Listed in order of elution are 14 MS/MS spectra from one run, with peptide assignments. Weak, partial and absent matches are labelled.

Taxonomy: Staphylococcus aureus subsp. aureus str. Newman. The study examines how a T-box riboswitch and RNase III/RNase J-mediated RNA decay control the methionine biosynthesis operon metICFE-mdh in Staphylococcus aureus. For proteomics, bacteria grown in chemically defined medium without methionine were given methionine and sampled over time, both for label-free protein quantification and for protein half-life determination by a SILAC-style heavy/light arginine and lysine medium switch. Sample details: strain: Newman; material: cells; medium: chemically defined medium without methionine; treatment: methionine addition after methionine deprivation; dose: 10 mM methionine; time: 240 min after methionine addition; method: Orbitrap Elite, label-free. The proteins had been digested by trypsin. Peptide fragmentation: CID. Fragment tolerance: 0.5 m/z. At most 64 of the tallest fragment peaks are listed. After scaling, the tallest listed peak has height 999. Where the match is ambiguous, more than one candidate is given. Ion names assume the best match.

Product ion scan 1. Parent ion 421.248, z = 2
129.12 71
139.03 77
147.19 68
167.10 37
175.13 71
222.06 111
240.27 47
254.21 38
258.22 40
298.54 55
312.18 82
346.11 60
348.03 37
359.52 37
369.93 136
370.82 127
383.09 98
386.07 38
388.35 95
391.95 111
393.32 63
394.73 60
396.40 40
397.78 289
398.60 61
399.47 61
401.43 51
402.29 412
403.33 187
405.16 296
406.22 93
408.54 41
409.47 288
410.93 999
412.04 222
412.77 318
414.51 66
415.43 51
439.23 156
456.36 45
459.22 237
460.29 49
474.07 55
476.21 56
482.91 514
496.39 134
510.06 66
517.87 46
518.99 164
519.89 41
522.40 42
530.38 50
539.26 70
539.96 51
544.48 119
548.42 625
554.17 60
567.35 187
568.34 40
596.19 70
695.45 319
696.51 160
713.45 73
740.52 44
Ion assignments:
mz,ion
147.19,y1
346.11,y3
459.22,y4
254.21,b2
383.09,b3
496.39,b4
567.35,b5
695.45,b6
258.22,y2-NH3
460.29,y4 M+1
568.34,b5 M+1
696.51,b6 M+1
Best match: RPEIAQK [0.45]

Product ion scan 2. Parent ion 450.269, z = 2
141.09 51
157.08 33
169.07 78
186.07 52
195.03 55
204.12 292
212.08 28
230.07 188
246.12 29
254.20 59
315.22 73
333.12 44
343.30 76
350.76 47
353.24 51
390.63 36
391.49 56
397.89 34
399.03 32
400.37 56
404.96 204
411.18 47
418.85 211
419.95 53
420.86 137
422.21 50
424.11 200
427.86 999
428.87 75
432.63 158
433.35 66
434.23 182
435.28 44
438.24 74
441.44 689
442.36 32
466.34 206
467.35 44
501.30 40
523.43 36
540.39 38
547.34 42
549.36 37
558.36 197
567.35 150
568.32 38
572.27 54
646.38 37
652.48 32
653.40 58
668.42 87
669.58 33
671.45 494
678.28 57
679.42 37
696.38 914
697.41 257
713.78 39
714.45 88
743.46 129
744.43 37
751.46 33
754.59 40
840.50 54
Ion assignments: no ion series assigned
Best match: unidentified

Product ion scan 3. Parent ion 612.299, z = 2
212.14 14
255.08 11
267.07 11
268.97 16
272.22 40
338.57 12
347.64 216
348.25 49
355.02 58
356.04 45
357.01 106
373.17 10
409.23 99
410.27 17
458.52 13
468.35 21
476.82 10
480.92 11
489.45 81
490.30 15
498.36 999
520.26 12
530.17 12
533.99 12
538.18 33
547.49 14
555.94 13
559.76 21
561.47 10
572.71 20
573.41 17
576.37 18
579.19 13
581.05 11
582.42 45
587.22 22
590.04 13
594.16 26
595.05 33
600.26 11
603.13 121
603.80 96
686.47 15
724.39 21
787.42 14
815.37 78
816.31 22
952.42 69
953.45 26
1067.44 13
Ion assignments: no ion series assigned
Best match: unassigned

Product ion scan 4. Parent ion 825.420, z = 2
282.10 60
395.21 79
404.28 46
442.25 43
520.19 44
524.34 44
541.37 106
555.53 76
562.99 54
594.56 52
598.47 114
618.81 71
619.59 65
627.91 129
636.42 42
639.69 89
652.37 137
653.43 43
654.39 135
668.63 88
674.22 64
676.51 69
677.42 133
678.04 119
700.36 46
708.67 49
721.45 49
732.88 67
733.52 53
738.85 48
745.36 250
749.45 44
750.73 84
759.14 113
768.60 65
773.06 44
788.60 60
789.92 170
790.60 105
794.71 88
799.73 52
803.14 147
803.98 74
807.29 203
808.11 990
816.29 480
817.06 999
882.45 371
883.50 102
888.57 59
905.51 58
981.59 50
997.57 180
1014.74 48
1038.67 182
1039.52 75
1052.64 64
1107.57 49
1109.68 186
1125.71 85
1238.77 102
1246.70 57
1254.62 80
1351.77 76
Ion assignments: no ion series assigned
Best match: unassigned

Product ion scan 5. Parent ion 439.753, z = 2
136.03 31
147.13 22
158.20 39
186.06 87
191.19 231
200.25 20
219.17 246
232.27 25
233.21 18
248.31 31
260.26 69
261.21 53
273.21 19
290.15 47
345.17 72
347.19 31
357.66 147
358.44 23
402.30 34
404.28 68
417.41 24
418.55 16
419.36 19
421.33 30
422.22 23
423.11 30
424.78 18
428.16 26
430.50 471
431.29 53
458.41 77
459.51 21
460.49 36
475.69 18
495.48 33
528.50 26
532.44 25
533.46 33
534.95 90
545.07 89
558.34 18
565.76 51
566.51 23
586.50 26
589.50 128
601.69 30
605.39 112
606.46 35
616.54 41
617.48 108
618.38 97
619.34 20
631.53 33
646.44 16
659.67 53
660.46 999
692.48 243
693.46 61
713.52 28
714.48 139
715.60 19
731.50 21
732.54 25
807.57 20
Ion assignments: no ion series assigned
Best match: unassigned

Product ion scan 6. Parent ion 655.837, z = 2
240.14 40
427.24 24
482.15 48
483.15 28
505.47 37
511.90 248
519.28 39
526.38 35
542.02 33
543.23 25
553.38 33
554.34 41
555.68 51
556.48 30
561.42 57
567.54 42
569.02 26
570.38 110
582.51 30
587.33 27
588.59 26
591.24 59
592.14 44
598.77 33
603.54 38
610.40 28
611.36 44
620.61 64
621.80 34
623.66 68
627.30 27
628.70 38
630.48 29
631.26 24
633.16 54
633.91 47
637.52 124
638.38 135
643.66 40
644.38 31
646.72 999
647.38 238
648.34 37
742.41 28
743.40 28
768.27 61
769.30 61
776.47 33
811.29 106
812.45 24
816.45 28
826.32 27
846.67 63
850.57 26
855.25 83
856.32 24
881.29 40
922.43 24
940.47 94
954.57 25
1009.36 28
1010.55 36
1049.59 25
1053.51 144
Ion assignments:
mz,ion
519.28,y4
811.29,y6
940.47,y7
1053.51,y8
922.43,y7-H2O
240.14,b2-H2O
482.15,b4-H2O
646.72,precursor-H2O²⁺
812.45,y6 M+1
Best match: EKLEYEQLMK [0.98]

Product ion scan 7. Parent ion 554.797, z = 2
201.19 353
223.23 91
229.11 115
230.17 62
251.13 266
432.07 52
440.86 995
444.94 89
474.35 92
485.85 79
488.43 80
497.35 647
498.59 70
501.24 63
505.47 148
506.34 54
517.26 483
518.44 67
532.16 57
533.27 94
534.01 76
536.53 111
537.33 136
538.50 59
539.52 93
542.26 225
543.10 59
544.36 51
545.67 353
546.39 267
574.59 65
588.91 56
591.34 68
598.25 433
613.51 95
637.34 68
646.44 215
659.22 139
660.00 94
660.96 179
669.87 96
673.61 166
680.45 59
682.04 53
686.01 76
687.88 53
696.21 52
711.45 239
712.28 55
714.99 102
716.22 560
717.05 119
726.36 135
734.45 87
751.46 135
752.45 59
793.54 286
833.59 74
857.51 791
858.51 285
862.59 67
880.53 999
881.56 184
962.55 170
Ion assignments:
mz,ion
517.26,y4
646.44,y5
793.54,y6
880.53,y7
440.86,y7²⁺
497.35,y8²⁺
229.11,b2
833.59,b7
962.55,b8
862.59,y7-H2O
201.19,a2
545.67,precursor-H2O²⁺
518.44,y4 M+1
881.56,y7 M+1
Best match: DISFEKLEK [0.98]

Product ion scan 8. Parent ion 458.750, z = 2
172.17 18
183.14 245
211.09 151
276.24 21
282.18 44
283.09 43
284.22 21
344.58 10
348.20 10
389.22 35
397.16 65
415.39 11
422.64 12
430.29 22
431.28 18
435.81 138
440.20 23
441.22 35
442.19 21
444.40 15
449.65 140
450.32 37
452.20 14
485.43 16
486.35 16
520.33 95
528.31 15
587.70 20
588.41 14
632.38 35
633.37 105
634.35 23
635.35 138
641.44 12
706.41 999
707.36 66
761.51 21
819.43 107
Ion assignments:
mz,ion
276.24,y2
389.22,y3
449.65,precursor-H2O²⁺
Best match: MALDPITR [0.35]

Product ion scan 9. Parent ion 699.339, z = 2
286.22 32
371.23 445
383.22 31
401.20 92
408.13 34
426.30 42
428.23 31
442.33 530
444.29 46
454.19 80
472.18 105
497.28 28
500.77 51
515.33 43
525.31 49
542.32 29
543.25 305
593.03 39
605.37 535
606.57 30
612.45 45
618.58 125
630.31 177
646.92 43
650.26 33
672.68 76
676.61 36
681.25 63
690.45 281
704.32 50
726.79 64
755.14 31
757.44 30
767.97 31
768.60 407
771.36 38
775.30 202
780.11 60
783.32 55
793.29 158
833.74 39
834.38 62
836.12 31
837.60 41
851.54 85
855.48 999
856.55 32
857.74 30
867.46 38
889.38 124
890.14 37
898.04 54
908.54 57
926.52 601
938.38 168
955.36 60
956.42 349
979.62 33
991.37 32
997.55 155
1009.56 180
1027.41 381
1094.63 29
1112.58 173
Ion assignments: no ion series assigned
Best match: unassigned

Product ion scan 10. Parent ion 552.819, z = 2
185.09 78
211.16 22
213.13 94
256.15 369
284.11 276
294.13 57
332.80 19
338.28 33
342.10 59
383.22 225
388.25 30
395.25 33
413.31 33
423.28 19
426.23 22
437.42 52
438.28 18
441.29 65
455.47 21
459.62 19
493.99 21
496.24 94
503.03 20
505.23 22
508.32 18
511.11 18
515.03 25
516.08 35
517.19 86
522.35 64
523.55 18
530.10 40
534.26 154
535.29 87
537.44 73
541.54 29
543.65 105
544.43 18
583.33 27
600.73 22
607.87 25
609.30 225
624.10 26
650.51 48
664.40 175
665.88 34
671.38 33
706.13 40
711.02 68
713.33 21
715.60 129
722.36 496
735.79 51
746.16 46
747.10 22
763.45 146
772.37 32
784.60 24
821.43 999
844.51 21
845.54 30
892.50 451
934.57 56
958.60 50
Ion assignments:
mz,ion
388.25,y3
517.19,y4
664.40,y5
763.45,y6
892.50,y7
496.24,y8²⁺
213.13,b2
441.29,b4
845.54,b7
958.60,b8
423.28,b4-H2O
185.09,a2
413.31,a4
543.65,precursor-H2O²⁺
Best match: LVEVFEQLK [0.99]

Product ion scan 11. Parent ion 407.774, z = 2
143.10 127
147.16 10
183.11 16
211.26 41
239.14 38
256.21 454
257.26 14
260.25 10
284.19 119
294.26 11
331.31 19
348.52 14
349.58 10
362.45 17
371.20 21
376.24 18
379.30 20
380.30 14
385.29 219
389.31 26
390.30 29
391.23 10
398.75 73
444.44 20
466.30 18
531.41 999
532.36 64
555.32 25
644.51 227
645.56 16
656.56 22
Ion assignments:
mz,ion
444.44,y4
371.20,b3
555.32,y5-H2O
398.75,precursor-H2O²⁺
Best match: LKEIIAK [0.30]; alternatively (ac)-KLTVLAK [0.25]
More than one peptide fits the precursor and some of the fragments.

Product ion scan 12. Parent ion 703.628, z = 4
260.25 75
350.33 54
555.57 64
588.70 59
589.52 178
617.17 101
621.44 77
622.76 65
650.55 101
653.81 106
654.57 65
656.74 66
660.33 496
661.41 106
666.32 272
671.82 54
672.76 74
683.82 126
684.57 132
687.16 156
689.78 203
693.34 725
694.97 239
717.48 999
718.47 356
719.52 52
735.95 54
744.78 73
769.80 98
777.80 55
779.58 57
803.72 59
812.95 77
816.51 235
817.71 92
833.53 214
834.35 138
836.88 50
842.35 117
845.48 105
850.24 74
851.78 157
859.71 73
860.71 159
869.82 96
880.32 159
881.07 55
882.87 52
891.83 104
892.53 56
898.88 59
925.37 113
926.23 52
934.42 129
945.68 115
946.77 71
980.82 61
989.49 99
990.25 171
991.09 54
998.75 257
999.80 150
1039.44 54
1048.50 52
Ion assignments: no ion series assigned
Best match: unassigned

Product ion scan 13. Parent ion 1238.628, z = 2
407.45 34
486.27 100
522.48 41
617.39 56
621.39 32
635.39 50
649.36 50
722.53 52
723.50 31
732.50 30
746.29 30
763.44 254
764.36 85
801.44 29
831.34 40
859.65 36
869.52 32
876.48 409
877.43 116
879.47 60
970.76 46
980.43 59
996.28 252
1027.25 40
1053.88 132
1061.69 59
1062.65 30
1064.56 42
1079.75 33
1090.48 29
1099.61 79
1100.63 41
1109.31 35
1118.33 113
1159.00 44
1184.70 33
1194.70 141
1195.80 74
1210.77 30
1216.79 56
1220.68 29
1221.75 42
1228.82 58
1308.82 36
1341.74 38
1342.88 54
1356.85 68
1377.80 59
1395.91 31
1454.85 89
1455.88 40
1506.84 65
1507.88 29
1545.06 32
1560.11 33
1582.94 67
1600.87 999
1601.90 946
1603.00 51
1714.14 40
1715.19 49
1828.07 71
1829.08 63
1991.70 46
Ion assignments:
mz,ion
763.44,y6
876.48,y7
970.76,y16²⁺
1600.87,b14
859.65,y7-NH3
1454.85,b13-NH3
764.36,y6 M+1
877.43,y7 M+1
1601.90,b14 M+1
Best match: NGSYDRTVKTEYGELHLQIPR [0.25]

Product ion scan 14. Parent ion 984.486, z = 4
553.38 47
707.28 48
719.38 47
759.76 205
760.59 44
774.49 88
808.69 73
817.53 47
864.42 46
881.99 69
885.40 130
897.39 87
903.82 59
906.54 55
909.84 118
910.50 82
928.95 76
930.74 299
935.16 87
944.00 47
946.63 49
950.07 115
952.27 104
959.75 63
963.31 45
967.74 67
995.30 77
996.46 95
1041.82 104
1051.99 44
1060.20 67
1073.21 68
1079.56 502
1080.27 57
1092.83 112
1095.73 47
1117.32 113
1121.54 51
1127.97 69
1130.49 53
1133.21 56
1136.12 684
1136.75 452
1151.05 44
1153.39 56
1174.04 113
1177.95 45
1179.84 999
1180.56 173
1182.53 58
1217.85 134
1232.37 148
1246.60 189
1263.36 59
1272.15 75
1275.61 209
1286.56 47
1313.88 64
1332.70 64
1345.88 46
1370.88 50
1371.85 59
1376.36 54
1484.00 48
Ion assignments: no ion series assigned
Best match: none found